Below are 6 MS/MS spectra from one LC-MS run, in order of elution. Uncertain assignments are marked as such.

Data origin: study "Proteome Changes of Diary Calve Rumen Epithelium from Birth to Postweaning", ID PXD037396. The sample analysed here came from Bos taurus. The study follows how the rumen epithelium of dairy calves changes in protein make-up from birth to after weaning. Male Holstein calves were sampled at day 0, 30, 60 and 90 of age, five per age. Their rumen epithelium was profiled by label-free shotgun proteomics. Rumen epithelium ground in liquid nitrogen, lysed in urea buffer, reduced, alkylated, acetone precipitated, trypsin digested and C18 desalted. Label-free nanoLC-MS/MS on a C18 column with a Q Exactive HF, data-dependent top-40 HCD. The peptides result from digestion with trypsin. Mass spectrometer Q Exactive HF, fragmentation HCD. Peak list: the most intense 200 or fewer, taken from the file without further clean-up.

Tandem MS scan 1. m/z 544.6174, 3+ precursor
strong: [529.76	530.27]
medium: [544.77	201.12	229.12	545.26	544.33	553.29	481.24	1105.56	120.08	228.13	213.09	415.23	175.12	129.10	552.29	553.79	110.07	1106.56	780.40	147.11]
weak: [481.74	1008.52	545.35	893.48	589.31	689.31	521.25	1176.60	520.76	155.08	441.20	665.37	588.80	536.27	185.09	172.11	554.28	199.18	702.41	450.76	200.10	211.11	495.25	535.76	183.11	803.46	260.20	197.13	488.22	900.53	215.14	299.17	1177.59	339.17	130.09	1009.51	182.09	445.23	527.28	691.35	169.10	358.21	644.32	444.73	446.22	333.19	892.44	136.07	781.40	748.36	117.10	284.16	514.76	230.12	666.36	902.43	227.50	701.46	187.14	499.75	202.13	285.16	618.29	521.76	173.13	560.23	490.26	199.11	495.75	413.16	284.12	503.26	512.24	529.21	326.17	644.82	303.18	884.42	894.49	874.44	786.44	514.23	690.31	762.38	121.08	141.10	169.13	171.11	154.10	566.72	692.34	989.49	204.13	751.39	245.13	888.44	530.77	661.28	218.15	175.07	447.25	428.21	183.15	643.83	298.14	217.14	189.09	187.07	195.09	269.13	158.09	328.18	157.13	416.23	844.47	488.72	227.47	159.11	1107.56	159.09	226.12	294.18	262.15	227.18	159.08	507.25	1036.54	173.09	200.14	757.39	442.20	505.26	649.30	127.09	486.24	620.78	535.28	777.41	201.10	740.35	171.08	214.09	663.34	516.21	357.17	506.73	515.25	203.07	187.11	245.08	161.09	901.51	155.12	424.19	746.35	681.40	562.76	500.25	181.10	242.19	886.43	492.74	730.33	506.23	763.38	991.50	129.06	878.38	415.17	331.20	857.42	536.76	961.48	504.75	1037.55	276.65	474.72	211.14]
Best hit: VEVQAPDLDIHGPGGK
P(correct): 75%
Marked peaks: 110.07 = imm(H), 129.10 = y1-H2O+, 130.09 = y1-NH3+, 147.11 = y1+, 187.11 = y2-NH3+, 201.12 = a2+, 202.13 = a2+ isotope, 204.13 = y2+, 211.11 = b2-H2O+, 229.12 = b2+, 230.12 = b2+ isotope, 276.65 = y6++, 284.12 = internal APD, 299.17 = internal VQA, 328.18 = b3+, 333.19 = y7++, 339.17 = internal EVQ-H2O, 357.17 = internal EVQ, 358.21 = y4+, 415.23 = y5+, 416.23 = y5+ isotope, 428.21 = internal EVQA, 441.20 = internal PDLD, 442.20 = internal PDLD isotope, 447.25 = y9++, 495.75 = y10-H2O++, 504.75 = y10++, 527.28 = b5+, 552.29 = y6+, 553.29 = y11++, 553.79 = y11++ isotope, 554.28 = internal PDLDI, 588.80 = y12++, 643.83 = y13-H2O++, 644.32 = y13-NH3++, 644.82 = y13-NH3++ isotope, 665.37 = y7+, 691.35 = internal PDLDIH, 762.38 = y8-H2O+, 780.40 = y8+, 893.48 = y9+, 991.50 = y10-NH3+, 1008.52 = y10+, 1009.51 = y10+ isotope, 1105.56 = y11+, 1106.56 = y11+ isotope, 1107.56 = y11+ 2nd isotope, 1176.60 = y12+

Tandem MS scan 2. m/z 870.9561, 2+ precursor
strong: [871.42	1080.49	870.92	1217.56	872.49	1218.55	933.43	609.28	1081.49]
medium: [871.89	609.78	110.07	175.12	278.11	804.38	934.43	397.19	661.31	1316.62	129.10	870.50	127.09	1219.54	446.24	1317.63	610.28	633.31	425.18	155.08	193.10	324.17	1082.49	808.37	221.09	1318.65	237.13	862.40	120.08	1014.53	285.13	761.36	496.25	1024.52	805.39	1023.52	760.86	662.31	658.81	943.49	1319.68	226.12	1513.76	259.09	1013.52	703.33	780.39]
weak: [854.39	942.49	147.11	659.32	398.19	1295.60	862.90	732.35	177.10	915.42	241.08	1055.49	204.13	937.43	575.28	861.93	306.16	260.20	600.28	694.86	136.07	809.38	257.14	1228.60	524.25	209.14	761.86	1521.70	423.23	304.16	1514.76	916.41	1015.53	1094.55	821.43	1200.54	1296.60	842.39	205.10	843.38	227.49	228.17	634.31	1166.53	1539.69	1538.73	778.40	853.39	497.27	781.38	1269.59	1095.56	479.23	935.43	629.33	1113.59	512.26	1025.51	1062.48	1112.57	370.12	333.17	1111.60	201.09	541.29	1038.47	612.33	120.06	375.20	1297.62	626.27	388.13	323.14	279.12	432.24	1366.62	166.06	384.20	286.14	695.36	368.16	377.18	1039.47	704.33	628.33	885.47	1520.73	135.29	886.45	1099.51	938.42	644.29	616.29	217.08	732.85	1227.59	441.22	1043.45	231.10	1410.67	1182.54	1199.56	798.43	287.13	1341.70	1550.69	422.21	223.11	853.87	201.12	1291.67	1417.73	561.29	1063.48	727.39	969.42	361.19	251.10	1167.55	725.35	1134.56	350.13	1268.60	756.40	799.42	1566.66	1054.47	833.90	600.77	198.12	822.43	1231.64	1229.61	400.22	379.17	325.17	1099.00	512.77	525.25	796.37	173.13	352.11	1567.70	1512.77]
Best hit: VKGDLDVAGPN(deam)LEGDLK
P(correct): 30%
Marked peaks: 129.10 = y1-H2O+, 147.11 = y1+, 228.17 = b2+, 260.20 = y2+, 400.22 = b4+, 432.24 = y4+, 561.29 = y5+, 628.33 = b6+, 732.35 = b15-H2O++, 732.85 = b15-H2O++ isotope, 798.43 = b8+, 821.43 = y16++, 886.45 = y8+, 943.49 = y9+, 1014.53 = y10+, 1015.53 = y10+ isotope, 1113.59 = y11+, 1228.60 = y12+, 1229.61 = y12+ isotope, 1291.67 = b13-H2O+, 1341.70 = y13+, 1513.76 = y15+, 1514.76 = y15+ isotope

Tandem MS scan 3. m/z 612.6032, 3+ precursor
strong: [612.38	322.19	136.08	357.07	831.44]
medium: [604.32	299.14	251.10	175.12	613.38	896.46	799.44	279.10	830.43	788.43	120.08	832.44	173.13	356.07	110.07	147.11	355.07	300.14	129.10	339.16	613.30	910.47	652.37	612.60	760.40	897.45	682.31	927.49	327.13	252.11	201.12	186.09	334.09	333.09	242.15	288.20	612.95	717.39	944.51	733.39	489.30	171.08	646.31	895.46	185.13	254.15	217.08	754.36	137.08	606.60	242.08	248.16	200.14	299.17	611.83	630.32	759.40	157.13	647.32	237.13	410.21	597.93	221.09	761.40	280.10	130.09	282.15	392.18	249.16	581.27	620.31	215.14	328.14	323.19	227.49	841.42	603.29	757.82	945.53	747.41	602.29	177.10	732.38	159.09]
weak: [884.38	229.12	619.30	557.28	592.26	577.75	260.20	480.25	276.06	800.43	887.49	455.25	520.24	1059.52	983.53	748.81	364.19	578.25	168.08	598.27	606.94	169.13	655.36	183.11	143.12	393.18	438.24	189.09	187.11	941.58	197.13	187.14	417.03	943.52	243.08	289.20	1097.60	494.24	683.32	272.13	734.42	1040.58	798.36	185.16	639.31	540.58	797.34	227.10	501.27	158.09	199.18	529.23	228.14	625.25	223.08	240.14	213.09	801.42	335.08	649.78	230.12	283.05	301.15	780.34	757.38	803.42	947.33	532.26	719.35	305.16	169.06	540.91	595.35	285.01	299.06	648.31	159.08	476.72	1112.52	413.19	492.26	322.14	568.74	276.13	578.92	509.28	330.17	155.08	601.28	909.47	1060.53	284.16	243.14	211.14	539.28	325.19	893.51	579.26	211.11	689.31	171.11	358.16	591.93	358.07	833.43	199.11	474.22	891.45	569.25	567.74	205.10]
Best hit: TDLEKDIVSDTSGDFR and a calcium ion in place of two protons (+37.947 Da), position not fixed by the fragments
P(correct): 35%
Marked peaks: 120.08 = imm(F), 158.09 = y1-NH3+, 175.12 = y1+, 189.09 = a2+, 217.08 = b2+, 305.16 = y2-NH3+, 322.19 = y2+, 323.19 = y2+ isotope, 330.17 = b3+, 476.72 = b8++, 494.24 = y4+, 520.24 = b9++, 540.58 = y14+++, 540.91 = y14+++ isotope, 568.74 = b10-H2O++, 577.75 = b10++, 578.25 = b10++ isotope, 578.92 = y15+++, 581.27 = y5+, 606.60 = parent-H2O+++, 606.94 = parent-H2O+++ isotope, 612.60 = parent+++, 625.25 = y11++, 682.31 = y6+, 683.32 = y6+ isotope, 689.31 = y12++, 748.81 = b14-H2O++, 757.82 = b14++, 797.34 = y7+, 884.38 = y8+

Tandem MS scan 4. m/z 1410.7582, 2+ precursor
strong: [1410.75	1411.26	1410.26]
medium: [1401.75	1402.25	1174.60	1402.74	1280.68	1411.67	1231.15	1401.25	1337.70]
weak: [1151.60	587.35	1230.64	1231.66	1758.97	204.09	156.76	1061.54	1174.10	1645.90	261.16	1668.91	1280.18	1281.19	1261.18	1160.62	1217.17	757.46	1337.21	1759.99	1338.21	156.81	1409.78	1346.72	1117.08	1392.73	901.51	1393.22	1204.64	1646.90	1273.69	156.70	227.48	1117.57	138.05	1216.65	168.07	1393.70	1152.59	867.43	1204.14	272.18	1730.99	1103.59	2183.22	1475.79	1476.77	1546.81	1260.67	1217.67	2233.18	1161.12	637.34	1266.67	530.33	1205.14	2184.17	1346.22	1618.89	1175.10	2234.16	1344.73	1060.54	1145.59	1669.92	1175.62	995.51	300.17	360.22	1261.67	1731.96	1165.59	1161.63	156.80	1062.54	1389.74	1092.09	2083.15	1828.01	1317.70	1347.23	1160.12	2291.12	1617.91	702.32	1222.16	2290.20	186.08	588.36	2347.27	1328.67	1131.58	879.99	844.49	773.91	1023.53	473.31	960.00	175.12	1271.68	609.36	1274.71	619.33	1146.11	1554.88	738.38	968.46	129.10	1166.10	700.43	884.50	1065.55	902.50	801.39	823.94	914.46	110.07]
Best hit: WLLSHTEQRPQVAVIC(cam)GSGLGGLVNK as its M+1 isotope
P(correct): 99%
Chemical formula: C124H203N37O36S; Residues the ladder does not order: W1-L2, P10-V12
Marked peaks: 110.07 = imm(H), 129.10 = y1-H2O+, 261.16 = y2+, 272.18 = a2+, 300.17 = b2+, 360.22 = y3+, 473.31 = y4+, 530.33 = y5+, 587.35 = y6+, 588.36 = y6+ isotope, 619.33 = b5-H2O+, 637.34 = b5+, 700.43 = y7+, 738.38 = b6+, 757.46 = y8+, 773.91 = b13++, 844.49 = y9+, 867.43 = b7+, 879.99 = b15++, 901.51 = y10+, 960.00 = b16++, 995.51 = b8+, 1023.53 = b18-NH3++, 1060.54 = b19++, 1061.54 = y11+, 1062.54 = y11+ isotope, 1092.09 = y21++, 1117.08 = b20++, 1145.59 = b21++, 1151.60 = b9+, 1160.62 = y22++, 1161.12 = y22++ isotope, 1161.63 = y22++ 2nd isotope, 1165.59 = b22-NH3++, 1166.10 = b22-NH3++ isotope, 1174.10 = b22++, 1174.60 = y12+, 1204.14 = y23++, 1204.64 = y23++ isotope, 1205.14 = y23++ 2nd isotope, 1230.64 = b23++, 1231.15 = b23++ isotope, 1231.66 = b23++ 2nd isotope, 1260.67 = y24++, 1261.18 = y24++ isotope, 1261.67 = y24++ 2nd isotope, 1271.68 = b24-NH3++, 1273.69 = y13+, 1280.18 = b24++, 1280.68 = b24++ isotope, 1281.19 = b24++ 2nd isotope, 1328.67 = b25-NH3++, 1337.21 = b25++, 1337.70 = b25++ isotope, 1338.21 = b25++ 2nd isotope, 1344.73 = y14+, 1401.25 = parent-H2O++, 1401.75 = parent-NH3++, 1402.25 = parent-NH3++ isotope, 1402.74 = parent-NH3++ 2nd isotope, 1410.26 = parent++, 1410.75 = parent++ isotope, 1411.26 = parent++ 2nd isotope, 1475.79 = b12+, 1546.81 = b13+, 1645.90 = b14+, 1646.90 = b14+ isotope, 1668.91 = y17+, 1669.92 = y17+ isotope, 1758.97 = b15+, 2233.18 = b20+, 2290.20 = b21+

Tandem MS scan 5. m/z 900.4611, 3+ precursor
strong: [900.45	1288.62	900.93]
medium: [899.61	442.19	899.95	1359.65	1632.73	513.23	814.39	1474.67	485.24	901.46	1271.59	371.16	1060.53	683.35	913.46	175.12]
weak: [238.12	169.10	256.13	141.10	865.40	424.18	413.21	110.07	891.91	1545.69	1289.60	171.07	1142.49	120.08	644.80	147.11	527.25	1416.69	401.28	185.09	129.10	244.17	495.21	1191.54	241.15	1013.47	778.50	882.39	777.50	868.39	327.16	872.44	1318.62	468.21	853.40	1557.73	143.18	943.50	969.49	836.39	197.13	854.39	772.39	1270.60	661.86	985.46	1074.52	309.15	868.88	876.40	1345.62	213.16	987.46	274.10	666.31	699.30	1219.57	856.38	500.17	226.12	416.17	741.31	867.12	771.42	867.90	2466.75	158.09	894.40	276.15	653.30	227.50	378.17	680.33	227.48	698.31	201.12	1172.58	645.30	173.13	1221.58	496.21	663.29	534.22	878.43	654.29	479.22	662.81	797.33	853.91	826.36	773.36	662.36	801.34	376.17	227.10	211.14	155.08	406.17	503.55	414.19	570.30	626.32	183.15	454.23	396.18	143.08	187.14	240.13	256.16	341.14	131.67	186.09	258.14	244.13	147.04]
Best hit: GGAKRVIISAP(ox)SADAPMFVMGVNHEK as its M+1 isotope
P(correct): 95%
Chemical formula: C117H192N34O35S2; Residues the ladder does not order: G1-A3, K4-P11
Marked peaks: 110.07 = imm(H), 120.08 = imm(F), 129.10 = y1-H2O+, 141.10 = internal AP-CO, 147.11 = y1+, 158.09 = a3+, 169.10 = internal AP, 173.13 = internal IS-CO, 185.09 = internal AP(ox), 186.09 = b3+, 201.12 = internal IS, 213.16 = internal VI, 258.14 = y2-H2O+, 274.10 = internal SAD, 276.15 = y2+, 376.17 = internal PMF, 396.18 = y3-NH3+, 413.21 = y3+, 527.25 = y4+, 626.32 = y5+, 644.80 = y11++, 661.86 = b14-NH3++, 662.36 = b14-NH3++ isotope, 663.29 = internal PMFVMG, 666.31 = y6-NH3+, 680.33 = y12++, 683.35 = y6+, 773.36 = y14++, 777.50 = b8-H2O+, 778.50 = b8-NH3+, 814.39 = y7+, 913.46 = y8+, 1060.53 = y9+, 1191.54 = y10+, 1270.60 = y11-H2O+, 1271.59 = y11-NH3+, 1288.62 = y11+, 1359.65 = y12+, 1474.67 = y13+, 1545.69 = y14+, 1632.73 = y15+

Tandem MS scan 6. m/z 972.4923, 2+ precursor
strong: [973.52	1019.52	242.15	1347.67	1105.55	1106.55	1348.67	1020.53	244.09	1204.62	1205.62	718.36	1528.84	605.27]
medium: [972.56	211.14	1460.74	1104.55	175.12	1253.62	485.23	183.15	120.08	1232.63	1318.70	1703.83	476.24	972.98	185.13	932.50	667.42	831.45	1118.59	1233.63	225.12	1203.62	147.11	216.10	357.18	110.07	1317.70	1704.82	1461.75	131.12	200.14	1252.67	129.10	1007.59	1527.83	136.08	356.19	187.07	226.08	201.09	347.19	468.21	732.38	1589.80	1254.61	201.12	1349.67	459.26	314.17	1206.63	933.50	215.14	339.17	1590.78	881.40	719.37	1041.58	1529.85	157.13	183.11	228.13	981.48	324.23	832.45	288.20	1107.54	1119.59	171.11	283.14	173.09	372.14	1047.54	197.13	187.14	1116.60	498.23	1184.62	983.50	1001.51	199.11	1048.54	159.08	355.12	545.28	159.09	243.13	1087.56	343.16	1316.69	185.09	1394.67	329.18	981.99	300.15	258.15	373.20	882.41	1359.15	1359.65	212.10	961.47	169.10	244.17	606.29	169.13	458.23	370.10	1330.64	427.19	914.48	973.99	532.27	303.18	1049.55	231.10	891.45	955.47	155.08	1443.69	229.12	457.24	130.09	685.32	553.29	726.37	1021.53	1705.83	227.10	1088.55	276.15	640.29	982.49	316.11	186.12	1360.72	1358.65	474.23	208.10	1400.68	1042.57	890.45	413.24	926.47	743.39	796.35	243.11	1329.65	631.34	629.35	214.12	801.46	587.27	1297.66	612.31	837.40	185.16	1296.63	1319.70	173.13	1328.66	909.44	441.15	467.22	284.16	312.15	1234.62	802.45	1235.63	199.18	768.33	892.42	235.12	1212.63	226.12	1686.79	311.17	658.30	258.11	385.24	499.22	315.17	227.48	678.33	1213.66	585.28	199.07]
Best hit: GEETPIIVGSALC(cam)ALEQ(deam)R
P(correct): 50%
Marked peaks: 159.08 = a2+, 175.12 = y1+, 187.07 = b2+, 316.11 = b3+, 890.45 = y7+, 891.45 = y7+ isotope, 961.47 = y8+, 983.50 = b10+, 1105.55 = y10+, 1106.55 = y10+ isotope, 1204.62 = y11+, 1205.62 = y11+ isotope, 1206.63 = y11+ 2nd isotope, 1317.70 = y12+, 1318.70 = y12+ isotope, 1319.70 = y12+ 2nd isotope, 1527.83 = y14+, 1528.84 = y14+ isotope